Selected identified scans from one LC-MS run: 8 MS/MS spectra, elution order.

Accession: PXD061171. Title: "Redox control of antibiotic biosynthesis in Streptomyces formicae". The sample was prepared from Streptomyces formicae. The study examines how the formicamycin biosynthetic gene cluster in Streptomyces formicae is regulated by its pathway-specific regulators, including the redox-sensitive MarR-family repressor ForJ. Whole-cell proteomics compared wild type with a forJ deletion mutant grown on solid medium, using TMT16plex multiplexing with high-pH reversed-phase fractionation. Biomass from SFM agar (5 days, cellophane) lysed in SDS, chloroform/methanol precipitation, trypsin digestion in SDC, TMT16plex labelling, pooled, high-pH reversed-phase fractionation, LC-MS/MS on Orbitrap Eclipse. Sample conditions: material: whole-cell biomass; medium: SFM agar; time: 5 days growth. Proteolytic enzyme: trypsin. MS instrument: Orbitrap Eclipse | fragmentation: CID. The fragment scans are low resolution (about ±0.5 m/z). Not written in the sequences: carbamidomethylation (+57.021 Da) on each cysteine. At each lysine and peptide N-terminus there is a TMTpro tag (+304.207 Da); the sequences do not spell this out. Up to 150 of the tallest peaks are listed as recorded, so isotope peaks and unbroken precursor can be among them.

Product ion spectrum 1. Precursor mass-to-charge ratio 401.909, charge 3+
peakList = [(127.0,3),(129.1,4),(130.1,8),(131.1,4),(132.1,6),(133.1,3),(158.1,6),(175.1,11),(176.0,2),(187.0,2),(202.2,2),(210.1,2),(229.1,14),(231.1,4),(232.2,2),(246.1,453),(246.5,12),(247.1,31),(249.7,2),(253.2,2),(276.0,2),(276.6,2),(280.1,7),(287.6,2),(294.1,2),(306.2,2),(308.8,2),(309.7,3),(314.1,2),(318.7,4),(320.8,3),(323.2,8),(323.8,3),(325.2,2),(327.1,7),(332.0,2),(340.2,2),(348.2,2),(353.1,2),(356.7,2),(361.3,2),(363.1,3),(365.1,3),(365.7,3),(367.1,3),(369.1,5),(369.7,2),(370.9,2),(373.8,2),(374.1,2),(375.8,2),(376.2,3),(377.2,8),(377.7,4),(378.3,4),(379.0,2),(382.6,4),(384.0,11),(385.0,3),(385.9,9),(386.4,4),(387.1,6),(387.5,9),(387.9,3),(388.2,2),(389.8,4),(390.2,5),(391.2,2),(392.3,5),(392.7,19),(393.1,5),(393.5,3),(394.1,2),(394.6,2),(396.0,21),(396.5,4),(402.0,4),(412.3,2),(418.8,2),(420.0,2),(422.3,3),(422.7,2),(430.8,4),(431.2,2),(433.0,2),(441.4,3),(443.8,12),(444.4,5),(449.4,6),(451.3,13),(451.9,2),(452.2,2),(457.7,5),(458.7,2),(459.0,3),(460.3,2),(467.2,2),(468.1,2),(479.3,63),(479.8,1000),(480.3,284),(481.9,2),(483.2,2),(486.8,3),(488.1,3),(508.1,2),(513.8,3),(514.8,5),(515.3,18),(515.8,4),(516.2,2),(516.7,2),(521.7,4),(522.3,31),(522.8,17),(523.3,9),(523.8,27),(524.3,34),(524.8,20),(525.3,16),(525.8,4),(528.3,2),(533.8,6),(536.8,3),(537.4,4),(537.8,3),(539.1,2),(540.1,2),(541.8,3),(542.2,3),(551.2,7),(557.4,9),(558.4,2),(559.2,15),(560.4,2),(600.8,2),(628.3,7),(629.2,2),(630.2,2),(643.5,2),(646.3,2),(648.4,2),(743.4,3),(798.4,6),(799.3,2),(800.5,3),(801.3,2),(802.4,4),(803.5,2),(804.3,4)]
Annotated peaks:
246.1  y2
396.0  prec-H2O^3
479.8  b6^2
Ranking:
#1 RLAPTDAR, 0.90
Residues the ladder does not order: R1-D6, A7-R8

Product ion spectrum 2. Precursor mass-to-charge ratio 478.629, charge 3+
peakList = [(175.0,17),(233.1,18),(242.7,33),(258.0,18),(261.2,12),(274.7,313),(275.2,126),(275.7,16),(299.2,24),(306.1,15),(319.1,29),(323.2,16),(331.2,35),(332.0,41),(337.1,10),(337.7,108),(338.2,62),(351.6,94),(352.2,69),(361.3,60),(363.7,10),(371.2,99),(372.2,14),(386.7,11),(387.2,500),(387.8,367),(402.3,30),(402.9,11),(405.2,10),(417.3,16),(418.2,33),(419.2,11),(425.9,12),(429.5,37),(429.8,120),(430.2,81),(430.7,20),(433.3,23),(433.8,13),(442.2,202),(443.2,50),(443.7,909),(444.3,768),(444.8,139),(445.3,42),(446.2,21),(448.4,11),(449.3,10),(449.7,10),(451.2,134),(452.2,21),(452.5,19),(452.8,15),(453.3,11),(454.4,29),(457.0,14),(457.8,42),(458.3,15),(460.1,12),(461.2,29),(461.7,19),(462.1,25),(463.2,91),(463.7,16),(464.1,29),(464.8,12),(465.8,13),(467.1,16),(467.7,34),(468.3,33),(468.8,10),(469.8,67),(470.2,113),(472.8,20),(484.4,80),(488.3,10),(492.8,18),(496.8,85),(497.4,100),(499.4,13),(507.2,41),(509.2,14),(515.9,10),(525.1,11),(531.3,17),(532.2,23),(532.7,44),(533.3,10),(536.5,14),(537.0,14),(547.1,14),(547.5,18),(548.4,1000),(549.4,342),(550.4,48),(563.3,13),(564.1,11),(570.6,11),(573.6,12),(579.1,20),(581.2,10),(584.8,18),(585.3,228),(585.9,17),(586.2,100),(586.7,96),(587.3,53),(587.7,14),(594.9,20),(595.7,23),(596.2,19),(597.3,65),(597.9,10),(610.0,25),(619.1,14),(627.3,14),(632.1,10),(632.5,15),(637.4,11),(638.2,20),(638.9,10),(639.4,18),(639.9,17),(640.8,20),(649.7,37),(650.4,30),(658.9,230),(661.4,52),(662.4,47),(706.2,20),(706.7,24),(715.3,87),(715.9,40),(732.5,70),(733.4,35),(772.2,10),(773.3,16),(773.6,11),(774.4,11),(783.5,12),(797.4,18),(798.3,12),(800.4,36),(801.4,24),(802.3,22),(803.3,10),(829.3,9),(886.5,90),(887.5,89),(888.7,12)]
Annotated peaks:
274.7  y2^2
351.6  b3^2
387.2  b4^2
442.2  b1
443.2  b1 isotope
443.7  b5^2
451.2  y1
452.2  y1 isotope
496.8  y6^2
548.4  y2
549.4  y2 isotope
661.4  y3
732.5  y4
733.4  y4 isotope
886.5  b5
Ranking:
#1 HPYALPK, 0.98
Residues the ladder does not order: P2-Y3

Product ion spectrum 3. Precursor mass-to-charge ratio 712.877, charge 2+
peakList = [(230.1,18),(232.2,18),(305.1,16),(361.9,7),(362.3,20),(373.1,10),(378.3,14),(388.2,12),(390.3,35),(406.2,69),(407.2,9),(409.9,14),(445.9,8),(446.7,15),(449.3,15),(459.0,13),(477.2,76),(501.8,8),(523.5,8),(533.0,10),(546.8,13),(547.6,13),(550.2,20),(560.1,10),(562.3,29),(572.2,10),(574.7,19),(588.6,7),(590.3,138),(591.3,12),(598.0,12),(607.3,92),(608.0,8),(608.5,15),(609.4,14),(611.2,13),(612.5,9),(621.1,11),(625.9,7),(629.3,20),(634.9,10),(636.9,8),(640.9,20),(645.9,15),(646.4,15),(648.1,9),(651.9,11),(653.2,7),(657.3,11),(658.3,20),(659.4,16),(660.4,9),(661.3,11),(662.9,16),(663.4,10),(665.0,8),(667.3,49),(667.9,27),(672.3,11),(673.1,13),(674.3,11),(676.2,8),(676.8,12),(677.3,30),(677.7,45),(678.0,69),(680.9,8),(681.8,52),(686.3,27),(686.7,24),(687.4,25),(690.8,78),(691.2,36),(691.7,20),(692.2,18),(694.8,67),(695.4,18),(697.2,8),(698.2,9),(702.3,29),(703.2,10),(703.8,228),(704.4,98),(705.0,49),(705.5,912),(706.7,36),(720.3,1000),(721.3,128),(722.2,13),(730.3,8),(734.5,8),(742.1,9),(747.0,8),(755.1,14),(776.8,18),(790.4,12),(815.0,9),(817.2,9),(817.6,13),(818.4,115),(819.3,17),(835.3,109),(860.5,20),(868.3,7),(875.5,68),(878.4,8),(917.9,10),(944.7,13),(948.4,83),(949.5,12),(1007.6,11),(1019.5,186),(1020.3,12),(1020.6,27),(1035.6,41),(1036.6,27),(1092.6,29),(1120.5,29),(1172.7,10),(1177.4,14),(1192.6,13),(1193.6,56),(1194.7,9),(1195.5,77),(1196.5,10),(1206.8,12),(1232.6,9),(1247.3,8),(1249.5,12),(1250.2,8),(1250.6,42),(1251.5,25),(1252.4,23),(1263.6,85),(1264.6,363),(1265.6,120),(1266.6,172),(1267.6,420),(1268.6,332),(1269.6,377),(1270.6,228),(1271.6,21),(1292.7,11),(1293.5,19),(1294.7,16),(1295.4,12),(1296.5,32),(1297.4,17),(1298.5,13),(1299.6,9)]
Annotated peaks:
406.2  b1
407.2  b1 isotope
477.2  b2
562.3  a3
590.3  b3
591.3  b3 isotope
607.3  y6
677.3  a4
702.3  y7-H2O
703.8  prec-H2O^2
705.5  b4
720.3  y7
721.3  y7 isotope
818.4  b5
819.3  b5 isotope
835.3  y8
875.5  b6
948.4  y9
949.5  y9 isotope
1019.5  y10
1035.6  b7
1036.6  b7 isotope
1092.6  b8
1193.6  b9
1194.7  b9 isotope
1250.6  b10
1251.5  b10 isotope
Ranking:
#1 TALDIGCGTGR, 0.99
Residues the ladder does not order: none

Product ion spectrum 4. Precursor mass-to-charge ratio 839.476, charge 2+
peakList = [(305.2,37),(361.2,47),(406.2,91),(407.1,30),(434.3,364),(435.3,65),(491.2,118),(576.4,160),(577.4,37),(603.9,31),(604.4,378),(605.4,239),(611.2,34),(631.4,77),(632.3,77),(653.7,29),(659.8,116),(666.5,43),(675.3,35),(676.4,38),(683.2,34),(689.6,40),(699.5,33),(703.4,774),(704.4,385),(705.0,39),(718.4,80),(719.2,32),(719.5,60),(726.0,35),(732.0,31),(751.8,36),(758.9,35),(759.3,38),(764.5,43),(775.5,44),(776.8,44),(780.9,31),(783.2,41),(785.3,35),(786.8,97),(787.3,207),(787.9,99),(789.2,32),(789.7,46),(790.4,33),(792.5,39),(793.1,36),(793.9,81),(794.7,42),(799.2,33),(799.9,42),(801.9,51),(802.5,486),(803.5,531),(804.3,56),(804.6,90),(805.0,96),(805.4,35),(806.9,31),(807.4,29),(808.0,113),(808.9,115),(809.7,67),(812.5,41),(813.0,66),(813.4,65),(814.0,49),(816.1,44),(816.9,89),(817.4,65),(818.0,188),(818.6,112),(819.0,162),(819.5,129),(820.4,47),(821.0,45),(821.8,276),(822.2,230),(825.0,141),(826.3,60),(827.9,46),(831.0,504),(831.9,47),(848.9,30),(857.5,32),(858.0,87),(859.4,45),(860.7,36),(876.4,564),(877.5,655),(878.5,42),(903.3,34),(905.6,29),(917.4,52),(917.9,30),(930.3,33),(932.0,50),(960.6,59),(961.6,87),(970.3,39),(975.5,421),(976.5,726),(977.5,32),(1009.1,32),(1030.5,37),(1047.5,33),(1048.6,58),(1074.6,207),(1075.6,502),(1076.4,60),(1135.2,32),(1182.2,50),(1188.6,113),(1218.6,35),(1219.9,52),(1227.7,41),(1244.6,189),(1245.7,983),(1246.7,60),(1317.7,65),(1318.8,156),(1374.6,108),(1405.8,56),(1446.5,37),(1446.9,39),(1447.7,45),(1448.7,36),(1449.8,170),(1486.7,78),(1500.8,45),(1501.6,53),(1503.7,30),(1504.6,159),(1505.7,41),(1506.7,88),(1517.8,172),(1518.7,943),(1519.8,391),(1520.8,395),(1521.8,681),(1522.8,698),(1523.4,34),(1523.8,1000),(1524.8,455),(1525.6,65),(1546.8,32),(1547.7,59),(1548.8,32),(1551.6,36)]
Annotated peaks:
361.2  y3
406.2  a1
434.3  b1
435.3  b1 isotope
491.2  b2
576.4  a3
604.4  b3
631.4  y6
703.4  b4
704.4  b4 isotope
718.4  y7
802.5  b5
819.5  y8
820.4  y8 isotope
876.4  y9
960.6  b7
975.5  y10
1074.6  y11
1218.6  b10
1244.6  y13
1317.7  b11
Ranking:
#1 EGLVVGTSGNVSVR, 0.99
Residues the ladder does not order: G9-N10, S12-R14

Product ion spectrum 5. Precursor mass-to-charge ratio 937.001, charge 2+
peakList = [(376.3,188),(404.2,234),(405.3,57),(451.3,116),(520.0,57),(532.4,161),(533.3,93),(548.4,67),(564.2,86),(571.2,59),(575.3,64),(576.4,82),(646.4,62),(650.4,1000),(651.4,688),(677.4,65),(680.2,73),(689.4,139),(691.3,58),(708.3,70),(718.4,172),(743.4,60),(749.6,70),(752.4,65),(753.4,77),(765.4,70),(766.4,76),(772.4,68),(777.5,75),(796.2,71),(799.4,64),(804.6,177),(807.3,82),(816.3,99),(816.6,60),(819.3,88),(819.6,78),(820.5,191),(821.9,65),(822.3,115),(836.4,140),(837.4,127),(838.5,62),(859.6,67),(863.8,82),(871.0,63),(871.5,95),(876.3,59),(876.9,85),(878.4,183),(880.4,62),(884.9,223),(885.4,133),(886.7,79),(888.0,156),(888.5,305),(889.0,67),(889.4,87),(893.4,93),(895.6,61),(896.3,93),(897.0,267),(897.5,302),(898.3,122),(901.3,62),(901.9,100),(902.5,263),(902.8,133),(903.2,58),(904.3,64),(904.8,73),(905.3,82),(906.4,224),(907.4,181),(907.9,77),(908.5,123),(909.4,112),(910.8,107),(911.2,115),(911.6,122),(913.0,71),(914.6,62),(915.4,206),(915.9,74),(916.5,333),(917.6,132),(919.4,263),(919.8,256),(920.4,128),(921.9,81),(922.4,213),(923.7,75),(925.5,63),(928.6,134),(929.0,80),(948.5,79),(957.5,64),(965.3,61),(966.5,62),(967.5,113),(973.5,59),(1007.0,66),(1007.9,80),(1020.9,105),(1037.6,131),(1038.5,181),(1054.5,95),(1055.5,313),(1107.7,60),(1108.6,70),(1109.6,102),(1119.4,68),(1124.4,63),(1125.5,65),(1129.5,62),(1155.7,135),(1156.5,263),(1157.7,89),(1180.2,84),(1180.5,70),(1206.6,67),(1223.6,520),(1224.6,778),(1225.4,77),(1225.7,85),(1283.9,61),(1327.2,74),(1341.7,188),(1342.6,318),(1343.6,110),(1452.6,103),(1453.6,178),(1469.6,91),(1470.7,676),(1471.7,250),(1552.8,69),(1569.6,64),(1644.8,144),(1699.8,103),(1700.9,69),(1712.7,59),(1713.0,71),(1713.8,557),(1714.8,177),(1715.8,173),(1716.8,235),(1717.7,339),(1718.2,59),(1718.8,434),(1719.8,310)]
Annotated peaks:
376.3  a1
404.2  b1
405.3  b1 isotope
532.4  b2
575.3  y5-H2O
576.4  y5-NH3
650.4  y6
718.4  b3
765.4  y7
819.6  b4
836.4  y8
948.5  b5-H2O
966.5  b5
1037.6  b6
1054.5  y10
1108.6  b7
1155.7  y11
1206.6  b8-NH3
1223.6  b8
1341.7  y12
1452.6  b11
1469.6  y13
Ranking:
#1 VQWTFAADGTAVFR, 0.99
Residues the ladder does not order: G9-A11, V12-R14

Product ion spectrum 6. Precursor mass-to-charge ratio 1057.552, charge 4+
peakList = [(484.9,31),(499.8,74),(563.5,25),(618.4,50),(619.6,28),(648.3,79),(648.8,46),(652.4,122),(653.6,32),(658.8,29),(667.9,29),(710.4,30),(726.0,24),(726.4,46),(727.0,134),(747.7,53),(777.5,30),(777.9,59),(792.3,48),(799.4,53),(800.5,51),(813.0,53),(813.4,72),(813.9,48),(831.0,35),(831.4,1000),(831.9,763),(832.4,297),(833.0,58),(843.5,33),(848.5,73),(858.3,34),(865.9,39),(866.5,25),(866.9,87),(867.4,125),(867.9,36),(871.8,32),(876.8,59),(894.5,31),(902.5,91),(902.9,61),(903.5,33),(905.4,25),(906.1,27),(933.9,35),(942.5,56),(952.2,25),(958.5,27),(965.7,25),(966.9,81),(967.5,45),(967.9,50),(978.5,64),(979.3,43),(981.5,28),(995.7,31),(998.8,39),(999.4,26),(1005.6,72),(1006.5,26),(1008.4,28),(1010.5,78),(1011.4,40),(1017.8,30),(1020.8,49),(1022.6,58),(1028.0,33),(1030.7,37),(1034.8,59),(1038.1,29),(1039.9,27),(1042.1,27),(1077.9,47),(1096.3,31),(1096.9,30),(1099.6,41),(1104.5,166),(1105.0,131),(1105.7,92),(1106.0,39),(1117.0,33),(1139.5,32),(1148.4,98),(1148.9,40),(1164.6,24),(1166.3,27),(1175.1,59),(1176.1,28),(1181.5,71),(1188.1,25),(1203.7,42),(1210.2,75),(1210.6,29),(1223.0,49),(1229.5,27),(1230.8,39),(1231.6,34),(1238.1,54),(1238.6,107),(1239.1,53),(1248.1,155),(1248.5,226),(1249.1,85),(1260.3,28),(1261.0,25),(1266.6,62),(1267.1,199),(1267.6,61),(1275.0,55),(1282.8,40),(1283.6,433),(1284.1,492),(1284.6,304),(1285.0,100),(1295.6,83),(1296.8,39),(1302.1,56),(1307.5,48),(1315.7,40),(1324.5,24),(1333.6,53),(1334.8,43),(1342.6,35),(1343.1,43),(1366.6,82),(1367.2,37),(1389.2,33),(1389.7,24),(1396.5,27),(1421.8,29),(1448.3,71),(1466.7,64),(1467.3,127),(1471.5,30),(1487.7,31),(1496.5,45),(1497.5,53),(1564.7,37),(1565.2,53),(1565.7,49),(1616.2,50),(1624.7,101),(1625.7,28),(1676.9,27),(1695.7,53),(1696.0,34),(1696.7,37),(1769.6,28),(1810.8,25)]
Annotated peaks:
799.4  b4
831.4  y12^2
867.4  y13^2
902.5  y14^2
966.9  y15^2
1099.6  y7
1104.5  b19^2
1148.4  b20^2
1238.6  y21^2
1248.5  b22^2
1267.1  y22^2
1284.1  b23^2
1295.6  y9
1366.6  y25^2
1624.7  b12
1625.7  b12 isotope
1696.0  b13
Ranking:
#1 FLYASTCSVYGAAGGGELVSEAAPLRPVTPYAESK, 0.99
Residues the ladder does not order: F1-A4, S5-Y10, G11-A12, G15-V19, P24-R26, P27-V28, T29-K35

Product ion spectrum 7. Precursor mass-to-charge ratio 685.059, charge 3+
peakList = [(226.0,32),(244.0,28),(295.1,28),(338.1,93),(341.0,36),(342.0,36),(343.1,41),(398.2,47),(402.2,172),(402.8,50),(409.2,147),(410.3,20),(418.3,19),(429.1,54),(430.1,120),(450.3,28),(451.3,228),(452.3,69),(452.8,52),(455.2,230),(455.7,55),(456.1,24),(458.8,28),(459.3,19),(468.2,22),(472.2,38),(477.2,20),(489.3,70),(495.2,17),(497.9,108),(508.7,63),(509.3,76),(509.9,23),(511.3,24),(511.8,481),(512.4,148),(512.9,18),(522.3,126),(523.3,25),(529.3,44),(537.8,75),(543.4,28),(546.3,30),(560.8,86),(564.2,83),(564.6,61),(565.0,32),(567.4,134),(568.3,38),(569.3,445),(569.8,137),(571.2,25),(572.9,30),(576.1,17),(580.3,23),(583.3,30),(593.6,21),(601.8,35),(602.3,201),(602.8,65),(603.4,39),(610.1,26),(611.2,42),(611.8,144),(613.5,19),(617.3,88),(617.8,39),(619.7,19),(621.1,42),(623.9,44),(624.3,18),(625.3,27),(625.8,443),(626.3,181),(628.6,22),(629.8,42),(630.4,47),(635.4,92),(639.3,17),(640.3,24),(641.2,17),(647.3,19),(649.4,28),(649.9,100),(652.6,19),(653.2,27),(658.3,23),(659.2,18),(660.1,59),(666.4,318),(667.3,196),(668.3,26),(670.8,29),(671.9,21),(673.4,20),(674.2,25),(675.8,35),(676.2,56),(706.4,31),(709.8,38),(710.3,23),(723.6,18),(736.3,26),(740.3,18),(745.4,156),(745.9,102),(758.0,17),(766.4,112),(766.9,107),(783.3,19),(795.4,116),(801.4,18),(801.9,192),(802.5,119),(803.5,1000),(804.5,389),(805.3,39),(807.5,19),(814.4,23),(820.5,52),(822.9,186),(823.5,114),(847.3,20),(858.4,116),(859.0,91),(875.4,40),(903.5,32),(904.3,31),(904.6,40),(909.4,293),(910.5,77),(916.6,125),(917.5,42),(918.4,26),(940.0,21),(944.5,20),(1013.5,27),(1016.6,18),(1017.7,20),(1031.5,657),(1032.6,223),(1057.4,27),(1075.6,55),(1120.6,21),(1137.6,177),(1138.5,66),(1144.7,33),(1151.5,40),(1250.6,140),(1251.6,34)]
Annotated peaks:
338.1  y2
402.2  y7^2
409.2  y3
410.3  y3 isotope
458.8  y8^2
468.2  b1
511.8  b6^2
522.3  y4
523.3  y4 isotope
567.4  b2
568.3  b2 isotope
569.3  b7^2
625.8  b8^2
629.8  y11^2
635.4  y5
666.4  b3
706.4  y6
766.4  b11^2
795.4  b4
803.5  y7
804.5  y7 isotope
822.9  b12^2
858.4  b13^2
909.4  b5
910.5  b5 isotope
916.6  y8
917.5  y8 isotope
1031.5  y9
1032.6  y9 isotope
1137.6  b7
1138.5  b7 isotope
1144.7  y10
1250.6  b8
1251.6  b8 isotope
Ranking:
#1 YVVENIDLPALLAYR, 0.99
Residues the ladder does not order: Y14-R15

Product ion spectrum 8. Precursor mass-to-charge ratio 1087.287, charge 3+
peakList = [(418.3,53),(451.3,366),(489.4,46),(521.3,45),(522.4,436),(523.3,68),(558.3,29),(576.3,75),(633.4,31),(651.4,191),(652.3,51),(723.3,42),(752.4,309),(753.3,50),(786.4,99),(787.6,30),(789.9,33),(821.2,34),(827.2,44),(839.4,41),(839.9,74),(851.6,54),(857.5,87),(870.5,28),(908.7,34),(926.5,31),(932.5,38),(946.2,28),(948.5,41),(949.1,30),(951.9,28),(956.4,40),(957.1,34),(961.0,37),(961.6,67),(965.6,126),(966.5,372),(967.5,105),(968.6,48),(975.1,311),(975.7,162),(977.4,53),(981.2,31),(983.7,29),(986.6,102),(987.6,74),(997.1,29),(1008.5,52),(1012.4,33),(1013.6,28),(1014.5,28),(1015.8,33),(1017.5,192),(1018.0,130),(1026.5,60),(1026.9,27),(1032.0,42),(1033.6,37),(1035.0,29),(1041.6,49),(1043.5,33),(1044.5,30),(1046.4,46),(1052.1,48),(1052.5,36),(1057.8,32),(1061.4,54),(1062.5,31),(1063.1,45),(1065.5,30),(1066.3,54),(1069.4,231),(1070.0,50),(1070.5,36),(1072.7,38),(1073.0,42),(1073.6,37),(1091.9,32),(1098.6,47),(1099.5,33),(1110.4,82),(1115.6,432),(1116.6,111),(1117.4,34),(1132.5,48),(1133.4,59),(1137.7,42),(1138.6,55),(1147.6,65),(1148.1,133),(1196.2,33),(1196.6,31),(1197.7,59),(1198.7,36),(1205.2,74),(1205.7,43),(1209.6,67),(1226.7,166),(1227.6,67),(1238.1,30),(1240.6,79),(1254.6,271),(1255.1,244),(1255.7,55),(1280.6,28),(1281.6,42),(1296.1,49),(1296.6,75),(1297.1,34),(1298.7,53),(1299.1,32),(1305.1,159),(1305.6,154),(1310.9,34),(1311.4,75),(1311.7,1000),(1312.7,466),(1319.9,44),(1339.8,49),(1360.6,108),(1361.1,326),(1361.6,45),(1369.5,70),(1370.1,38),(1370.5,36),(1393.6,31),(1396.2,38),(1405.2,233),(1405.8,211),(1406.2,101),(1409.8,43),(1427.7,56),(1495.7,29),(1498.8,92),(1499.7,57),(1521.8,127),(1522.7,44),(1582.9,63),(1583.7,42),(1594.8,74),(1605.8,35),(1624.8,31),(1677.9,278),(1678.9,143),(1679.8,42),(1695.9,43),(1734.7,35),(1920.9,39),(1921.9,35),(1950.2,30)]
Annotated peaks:
418.3  b1
451.3  y1
489.4  b2
522.4  y2
523.3  y2 isotope
576.3  b3
633.4  y3-H2O
651.4  y3
652.3  y3 isotope
752.4  y4
753.3  y4 isotope
786.4  b5
787.6  b5 isotope
851.6  y5
857.5  b6
926.5  y14^2
948.5  y6-H2O
966.5  y6
967.5  y6 isotope
975.1  y15^2
986.6  b7
987.6  b7 isotope
1017.5  b17^2
1115.6  b8
1116.6  b8 isotope
1137.7  y18^2
1148.1  b19^2
1209.6  y8-NH3
1226.7  y8
1227.6  y8 isotope
1254.6  b21^2
1305.1  b22^2
1311.7  b10
1312.7  b10 isotope
1339.8  y9
1360.6  b23-H2O^2
1405.2  b24^2
1521.8  b12
1522.7  b12 isotope
1582.9  y11
1583.7  y11 isotope
1677.9  b14
1678.9  b14 isotope
Ranking:
#1 LASPLAEEPVPLGVGWLFLDVTEAK, 0.99
Residues the ladder does not order: P4-L5, P9-V10, G13-V14, G15-W16, F18-L19